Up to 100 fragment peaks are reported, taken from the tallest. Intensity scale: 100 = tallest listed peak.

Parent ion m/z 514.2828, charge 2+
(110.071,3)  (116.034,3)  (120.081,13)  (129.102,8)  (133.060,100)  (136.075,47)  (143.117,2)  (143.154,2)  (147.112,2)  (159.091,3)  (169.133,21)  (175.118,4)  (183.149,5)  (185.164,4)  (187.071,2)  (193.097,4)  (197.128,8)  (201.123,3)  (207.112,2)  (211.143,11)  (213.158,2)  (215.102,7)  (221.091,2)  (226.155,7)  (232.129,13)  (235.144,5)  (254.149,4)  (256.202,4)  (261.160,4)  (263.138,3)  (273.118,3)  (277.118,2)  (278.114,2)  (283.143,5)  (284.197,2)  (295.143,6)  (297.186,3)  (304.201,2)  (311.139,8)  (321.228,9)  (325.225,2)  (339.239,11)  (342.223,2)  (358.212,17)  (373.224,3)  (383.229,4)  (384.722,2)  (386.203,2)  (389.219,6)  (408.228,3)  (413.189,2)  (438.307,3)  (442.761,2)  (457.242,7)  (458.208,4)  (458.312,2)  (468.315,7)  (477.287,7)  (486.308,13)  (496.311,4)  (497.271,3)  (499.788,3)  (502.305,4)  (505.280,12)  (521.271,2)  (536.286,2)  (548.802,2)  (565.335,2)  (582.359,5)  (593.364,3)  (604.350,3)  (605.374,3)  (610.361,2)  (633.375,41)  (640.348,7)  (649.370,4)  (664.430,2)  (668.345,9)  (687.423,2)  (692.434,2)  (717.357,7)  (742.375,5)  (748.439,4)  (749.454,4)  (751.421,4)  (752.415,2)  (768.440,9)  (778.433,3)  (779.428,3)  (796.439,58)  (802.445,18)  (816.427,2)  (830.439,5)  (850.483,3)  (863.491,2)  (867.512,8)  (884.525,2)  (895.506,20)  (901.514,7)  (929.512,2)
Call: KPLFFYVN (99%)
Modifications: none
Elemental formula: C53H74N10O11
Monoisotopic mass: 1026.5539 Da
Precursor mass error: -2.7 ppm
Cleavages seen: 6 of 7
Observed mass: 1026.551 Da
Assigned peaks: y1 = 133.060, y2 = 232.129, b2 = 226.155, b3 = 339.239, b4 = 486.308, b5 = 633.375, b6 = 796.439, b7 = 895.506, y1-NH3 = 116.034, y2-NH3 = 215.102, b3-H2O = 321.228, b4-NH3²⁺ = 235.144, b6-H2O = 778.433, a4 = 458.312, a6 = 768.440, a7 = 867.512, precursor-H2O²⁺ = 505.280, internal-PL-CO = 183.149, internal-PL = 211.143, internal-LF = 261.160, internal-YV = 263.138, internal-FY-CO = 283.143, internal-FF = 295.143, internal-FY = 311.139, internal-PLF = 358.212, internal-LFF = 408.228, internal-FFY = 458.208, internal-PLFFY = 668.345, immonium F = 120.081, immonium Y = 136.075

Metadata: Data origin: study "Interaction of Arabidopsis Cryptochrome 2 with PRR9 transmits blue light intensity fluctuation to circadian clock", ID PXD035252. Species sampled: Arabidopsis thaliana. Sample conditions: genotype: PRR9:PRR9-GFP transgenic; material: seedlings; treatment: blue light 40 µmol m-2 s-1; time: 5 h blue light from ZT0 (ZT5); medium: MS medium with 3% sucrose; extract: GFP-Trap immunoprecipitation of PRR9-GFP, on-bead trypsin digest. Enzymatic digestion was performed using trypsin. Spectra were acquired by HCD fragmentation; the instrument was Orbitrap Fusion Lumos.